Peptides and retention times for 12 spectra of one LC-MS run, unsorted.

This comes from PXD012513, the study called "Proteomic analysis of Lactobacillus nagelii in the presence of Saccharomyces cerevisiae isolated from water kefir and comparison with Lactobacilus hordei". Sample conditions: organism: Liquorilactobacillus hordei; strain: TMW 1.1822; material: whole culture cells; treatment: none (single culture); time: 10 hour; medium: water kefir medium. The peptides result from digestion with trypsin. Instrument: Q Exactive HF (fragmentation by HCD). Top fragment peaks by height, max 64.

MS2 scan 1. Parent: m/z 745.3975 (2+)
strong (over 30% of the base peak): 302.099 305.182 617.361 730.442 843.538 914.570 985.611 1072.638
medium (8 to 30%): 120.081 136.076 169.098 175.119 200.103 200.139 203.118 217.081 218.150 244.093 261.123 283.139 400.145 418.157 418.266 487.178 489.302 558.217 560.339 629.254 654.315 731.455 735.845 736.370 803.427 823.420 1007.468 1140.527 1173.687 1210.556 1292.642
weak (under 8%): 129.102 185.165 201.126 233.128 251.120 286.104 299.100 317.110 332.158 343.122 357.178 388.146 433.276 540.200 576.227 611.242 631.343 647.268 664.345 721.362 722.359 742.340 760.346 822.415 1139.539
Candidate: GGSDTSAALLGAALSAK, probability 99%
Labelled peaks:
218.150: y(2)
305.182: y(3)
418.266: y(4)
489.302: y(5)
560.339: y(6)
617.361: y(7)
730.442: y(8)
843.538: y(9)
914.570: y(10)
985.611: y(11)
1072.638: y(12)
1173.687: y(13)
317.110: b(4)
418.157: b(5)
576.227: b(7)
647.268: b(8)
760.346: b(9)
129.102: y(1)-18
200.139: y(2)-18
201.126: y(2)-17
299.100: b(4)-18
400.145: b(5)-18
487.178: b(6)-18
558.217: b(7)-18
629.254: b(8)-18
742.340: b(9)-18
200.103: internal-GAA
217.081: internal-DT
Retention time: 87.1 min

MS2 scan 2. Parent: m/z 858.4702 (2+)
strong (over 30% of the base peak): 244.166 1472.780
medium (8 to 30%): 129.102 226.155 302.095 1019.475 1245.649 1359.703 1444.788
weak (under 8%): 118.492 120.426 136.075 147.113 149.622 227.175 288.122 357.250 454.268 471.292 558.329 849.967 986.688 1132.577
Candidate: GETVVDRFDLLNLPK, probability 99%
Labelled peaks:
147.113: y(1)
244.166: y(2)
357.250: y(3)
471.292: y(4)
558.329: y(9)^2
288.122: b(3)
1019.475: b(9)
1132.577: b(10)
1245.649: b(11)
1359.703: b(12)
1472.780: b(13)
129.102: y(1)-18
226.155: y(2)-18
454.268: y(4)-17
1444.788: a(13)
849.967: precursor-17^2
227.175: internal-LL
Retention time: 97.5 min

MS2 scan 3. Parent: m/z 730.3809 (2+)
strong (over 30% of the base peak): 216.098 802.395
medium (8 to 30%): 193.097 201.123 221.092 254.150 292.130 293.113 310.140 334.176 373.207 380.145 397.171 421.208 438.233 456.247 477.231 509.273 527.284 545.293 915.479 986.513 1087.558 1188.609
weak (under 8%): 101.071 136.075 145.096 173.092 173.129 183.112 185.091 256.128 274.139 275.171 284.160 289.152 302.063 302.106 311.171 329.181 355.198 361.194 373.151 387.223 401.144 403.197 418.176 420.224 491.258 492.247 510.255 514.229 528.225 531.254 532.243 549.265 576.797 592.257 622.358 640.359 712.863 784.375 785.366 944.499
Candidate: ATVTTAIPLDSDQK, probability 90%
Labelled peaks:
275.171: y(2)
477.231: y(4)
592.257: y(5)
802.395: y(7)
915.479: y(8)
986.513: y(9)
1087.558: y(10)
1188.609: y(11)
173.092: b(2)
373.207: b(4)
545.293: b(6)
784.375: y(7)-18
785.366: y(7)-17
254.150: b(3)-18
355.198: b(4)-18
456.247: b(5)-18
527.284: b(6)-18
640.359: b(7)-18
145.096: a(2)
173.129: internal-TV-28
183.112: internal-TV-18
201.123: internal-TV
256.128: internal-TTA-18
274.139: internal-TTA
387.223: internal-TTAI
528.225: internal-PLDSD
101.071: imm. Q
Retention time: 61.5 min

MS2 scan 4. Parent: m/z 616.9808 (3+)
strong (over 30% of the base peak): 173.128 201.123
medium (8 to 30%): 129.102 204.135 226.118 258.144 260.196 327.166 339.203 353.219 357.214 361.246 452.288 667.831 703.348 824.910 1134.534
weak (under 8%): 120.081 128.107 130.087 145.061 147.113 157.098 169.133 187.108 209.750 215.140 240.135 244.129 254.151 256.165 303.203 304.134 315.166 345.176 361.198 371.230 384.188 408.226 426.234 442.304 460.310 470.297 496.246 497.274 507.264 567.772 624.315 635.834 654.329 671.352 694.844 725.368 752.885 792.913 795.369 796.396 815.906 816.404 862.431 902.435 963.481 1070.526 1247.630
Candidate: SLGSVASIGNTHAFGM[Oxidation]VGK, probability 99%
Labelled peaks:
147.113: y(1)
204.135: y(2)
303.203: y(3)
507.264: y(5)
654.329: y(6)
725.368: y(7)
862.431: y(8)
963.481: y(9)
1134.534: y(11)
567.772: y(11)^2
1247.630: y(12)
624.315: y(12)^2
667.831: y(13)^2
703.348: y(14)^2
752.885: y(15)^2
796.396: y(16)^2
824.910: y(17)^2
201.123: b(2)
258.144: b(3)
345.176: b(4)
129.102: y(1)-18
130.087: y(1)-17
187.108: y(2)-17
635.834: y(13)-64^2
671.352: y(14)-64^2
694.844: y(14)-17^2
792.913: y(17)-64^2
815.906: y(17)-18^2
816.404: y(17)-17^2
240.135: b(3)-18
327.166: b(4)-18
426.234: b(5)-18
497.274: b(6)-18
173.128: a(2)
145.061: internal-GS
157.098: internal-VG
226.118: internal-GSV-18
244.129: internal-GSV
304.134: internal-GM[Oxidation]V
315.166: internal-GSVA
357.214: internal-LGSV
371.230: internal-VASI
120.081: imm. F
Retention time: 70.6 min

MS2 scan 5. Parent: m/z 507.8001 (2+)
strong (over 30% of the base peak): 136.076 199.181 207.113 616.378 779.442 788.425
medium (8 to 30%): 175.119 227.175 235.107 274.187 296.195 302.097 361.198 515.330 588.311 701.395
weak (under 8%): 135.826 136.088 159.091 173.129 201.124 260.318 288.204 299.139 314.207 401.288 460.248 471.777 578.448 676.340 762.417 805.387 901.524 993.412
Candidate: LLSLQADVR, probability 99%
Labelled peaks:
175.119: y(1)
274.187: y(2)
460.248: y(4)
588.311: y(5)
701.395: y(6)
788.425: y(7)
227.175: b(2)
314.207: b(3)
296.195: b(3)-18
199.181: a(2)
Retention time: 67.3 min

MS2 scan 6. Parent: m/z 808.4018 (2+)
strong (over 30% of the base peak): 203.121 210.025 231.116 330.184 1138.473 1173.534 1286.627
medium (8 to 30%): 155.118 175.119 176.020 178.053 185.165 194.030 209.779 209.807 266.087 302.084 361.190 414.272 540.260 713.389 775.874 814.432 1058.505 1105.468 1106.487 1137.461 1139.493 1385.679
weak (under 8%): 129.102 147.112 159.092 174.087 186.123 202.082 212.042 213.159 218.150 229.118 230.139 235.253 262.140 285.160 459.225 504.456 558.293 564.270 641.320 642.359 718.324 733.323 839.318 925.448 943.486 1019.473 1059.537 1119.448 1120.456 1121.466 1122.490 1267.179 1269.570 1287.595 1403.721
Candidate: VMVIDDETANNPVAK, probability 99%
Labelled peaks:
147.112: y(1)
218.150: y(2)
414.272: y(4)
642.359: y(6)
713.389: y(7)
814.432: y(8)
943.486: y(9)
1058.505: y(10)
1173.534: y(11)
1286.627: y(12)
1385.679: y(13)
231.116: b(2)
330.184: b(3)
558.293: b(5)
129.102: y(1)-18
203.121: a(2)
185.165: internal-VI-28
213.159: internal-VI
229.118: internal-ID
459.225: internal-MVID
Retention time: 61.7 min

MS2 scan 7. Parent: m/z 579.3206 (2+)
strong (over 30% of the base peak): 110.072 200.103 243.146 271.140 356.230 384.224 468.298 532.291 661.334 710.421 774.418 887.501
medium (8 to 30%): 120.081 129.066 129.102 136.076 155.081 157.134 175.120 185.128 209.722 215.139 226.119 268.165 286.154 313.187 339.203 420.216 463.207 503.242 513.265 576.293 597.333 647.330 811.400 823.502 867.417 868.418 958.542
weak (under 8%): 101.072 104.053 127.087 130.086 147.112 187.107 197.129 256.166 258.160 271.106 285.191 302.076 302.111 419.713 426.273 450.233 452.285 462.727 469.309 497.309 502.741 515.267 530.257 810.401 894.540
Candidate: AGAAILEPIM[Oxidation]R, probability 99%
Labelled peaks:
175.120: y(1)
532.291: y(4)
661.334: y(5)
774.418: y(6)
887.501: y(7)
958.542: y(8)
129.066: b(2)
200.103: b(3)
271.140: b(4)
384.224: b(5)
497.309: b(6)
515.267: y(4)-17
597.333: y(5)-64
710.421: y(6)-64
823.502: y(7)-64
894.540: y(8)-64
101.072: a(2)
243.146: a(4)
356.230: a(5)
157.134: internal-AI-28
185.128: internal-AI
256.166: internal-AAI
313.187: internal-GAAI
104.053: imm. M
Retention time: 66.5 min

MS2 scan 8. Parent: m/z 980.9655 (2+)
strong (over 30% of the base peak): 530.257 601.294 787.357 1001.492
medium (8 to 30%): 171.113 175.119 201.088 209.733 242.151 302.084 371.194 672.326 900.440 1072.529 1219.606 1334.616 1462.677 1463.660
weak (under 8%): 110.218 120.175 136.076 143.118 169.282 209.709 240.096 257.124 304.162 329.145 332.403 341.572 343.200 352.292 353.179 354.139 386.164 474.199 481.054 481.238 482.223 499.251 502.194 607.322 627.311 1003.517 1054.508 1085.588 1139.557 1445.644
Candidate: GLAEQQDFATIDAAPEER, probability 99%
Labelled peaks:
175.119: y(1)
304.162: y(2)
530.257: y(4)
601.294: y(5)
672.326: y(6)
787.357: y(7)
900.440: y(8)
1001.492: y(9)
1072.529: y(10)
1219.606: y(11)
1334.616: y(12)
1462.677: y(13)
171.113: b(2)
242.151: b(3)
371.194: b(4)
499.251: b(5)
627.311: b(6)
1054.508: y(10)-18
1445.644: y(13)-17
353.179: b(4)-18
481.238: b(5)-18
482.223: b(5)-17
143.118: a(2)
343.200: a(4)
201.088: internal-AE
257.124: internal-QQ
329.145: internal-AEQ
386.164: internal-EQQ
Retention time: 74.0 min

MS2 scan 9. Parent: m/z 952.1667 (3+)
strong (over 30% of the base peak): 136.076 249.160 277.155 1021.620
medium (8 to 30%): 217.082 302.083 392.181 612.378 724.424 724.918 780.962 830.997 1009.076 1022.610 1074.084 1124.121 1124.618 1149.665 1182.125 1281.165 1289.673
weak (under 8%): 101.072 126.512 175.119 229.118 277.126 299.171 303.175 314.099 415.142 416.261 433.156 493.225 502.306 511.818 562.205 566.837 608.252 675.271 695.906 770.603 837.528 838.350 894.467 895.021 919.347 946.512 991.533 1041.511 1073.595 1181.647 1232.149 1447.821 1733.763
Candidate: YIDTDTELDEVLGQLQPSPKPVIQR, probability 99%
Labelled peaks:
175.119: y(1)
303.175: y(2)
416.261: y(3)
612.378: y(5)
837.528: y(7)
1021.620: y(9)
1149.665: y(10)
695.906: y(12)^2
1447.821: y(13)
724.424: y(13)^2
780.962: y(14)^2
895.021: y(16)^2
1009.076: y(18)^2
1073.595: y(19)^2
1124.121: y(20)^2
1181.647: y(21)^2
1232.149: y(22)^2
1289.673: y(23)^2
277.155: b(2)
392.181: b(3)
493.225: b(4)
608.252: b(5)
838.350: b(7)
502.306: y(9)-18^2
566.837: y(10)-17^2
1281.165: y(23)-17^2
249.160: a(2)
217.082: internal-DT
229.118: internal-ID
299.171: internal-LGQ
433.156: internal-DTDT
101.072: imm. Q
136.076: imm. Y
1124.618: y(20)^2 13C
Retention time: 107.0 min

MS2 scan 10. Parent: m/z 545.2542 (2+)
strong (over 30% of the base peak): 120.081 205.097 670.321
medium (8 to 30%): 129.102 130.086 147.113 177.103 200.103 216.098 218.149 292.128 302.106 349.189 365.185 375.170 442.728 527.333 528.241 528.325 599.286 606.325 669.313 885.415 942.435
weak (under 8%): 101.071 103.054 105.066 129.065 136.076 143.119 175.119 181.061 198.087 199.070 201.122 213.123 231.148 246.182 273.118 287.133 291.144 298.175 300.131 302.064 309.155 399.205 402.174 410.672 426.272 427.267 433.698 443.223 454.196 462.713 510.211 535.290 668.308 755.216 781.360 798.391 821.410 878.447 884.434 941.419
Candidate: FGSQAAYM[Oxidation]AK, probability 99%
Labelled peaks:
147.113: y(1)
218.149: y(2)
365.185: y(3)
599.286: y(5)
670.321: y(6)
885.415: y(8)
942.435: y(9)
205.097: b(2)
292.128: b(3)
129.102: y(1)-18
130.086: y(1)-17
201.122: y(2)-17
535.290: y(5)-64
606.325: y(6)-64
781.360: y(7)-17
821.410: y(8)-64
462.713: y(9)-18^2
402.174: b(4)-18
177.103: a(2)
198.087: internal-SQ-18
200.103: internal-QA
216.098: internal-SQ
273.118: internal-GSQ
287.133: internal-SQA
101.071: imm. Q
120.081: imm. F
136.076: imm. Y
Retention time: 44.7 min

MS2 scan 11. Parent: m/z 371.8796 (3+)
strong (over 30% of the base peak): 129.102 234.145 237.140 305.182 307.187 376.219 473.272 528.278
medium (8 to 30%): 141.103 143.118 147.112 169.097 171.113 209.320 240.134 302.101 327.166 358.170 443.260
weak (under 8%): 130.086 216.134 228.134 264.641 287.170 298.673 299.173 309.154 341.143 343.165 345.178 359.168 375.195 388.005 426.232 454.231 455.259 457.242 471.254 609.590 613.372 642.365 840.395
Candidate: AVKNDLPAASK, probability 99%
Labelled peaks:
147.112: y(1)
234.145: y(2)
305.182: y(3)
376.219: y(4)
473.272: y(5)
237.140: y(5)^2
171.113: b(2)
528.278: b(5)
264.641: b(5)^2
129.102: y(1)-18
130.086: y(1)-17
216.134: y(2)-18
287.170: y(3)-18
455.259: y(5)-18
228.134: y(5)-18^2
141.103: b(3)-18^2
143.118: a(2)
169.097: internal-PA
240.134: internal-PAA
327.166: internal-PAAS
358.170: internal-KND
457.242: internal-VKND
471.254: internal-KNDL
Retention time: 27.1 min

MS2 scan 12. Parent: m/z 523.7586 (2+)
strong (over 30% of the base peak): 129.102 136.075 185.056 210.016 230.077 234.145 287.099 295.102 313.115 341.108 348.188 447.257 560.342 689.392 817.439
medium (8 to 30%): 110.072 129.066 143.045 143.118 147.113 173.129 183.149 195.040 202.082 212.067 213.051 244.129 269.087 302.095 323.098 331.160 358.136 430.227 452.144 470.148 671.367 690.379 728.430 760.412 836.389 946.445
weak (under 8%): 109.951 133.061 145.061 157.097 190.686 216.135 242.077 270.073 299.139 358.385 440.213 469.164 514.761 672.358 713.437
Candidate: DNGAEIVNSK, probability 99%
Labelled peaks:
147.113: y(1)
234.145: y(2)
348.188: y(3)
447.257: y(4)
560.342: y(5)
760.412: y(7)
817.439: y(8)
230.077: b(2)
287.099: b(3)
358.136: b(4)
129.102: y(1)-18
216.135: y(2)-18
331.160: y(3)-17
430.227: y(4)-17
671.367: y(6)-18
672.358: y(6)-17
212.067: b(2)-18
213.051: b(2)-17
269.087: b(3)-18
270.073: b(3)-17
341.108: b(4)-17
469.164: b(5)-18
470.148: b(5)-17
202.082: a(2)
129.066: internal-GA
Retention time: 30.7 min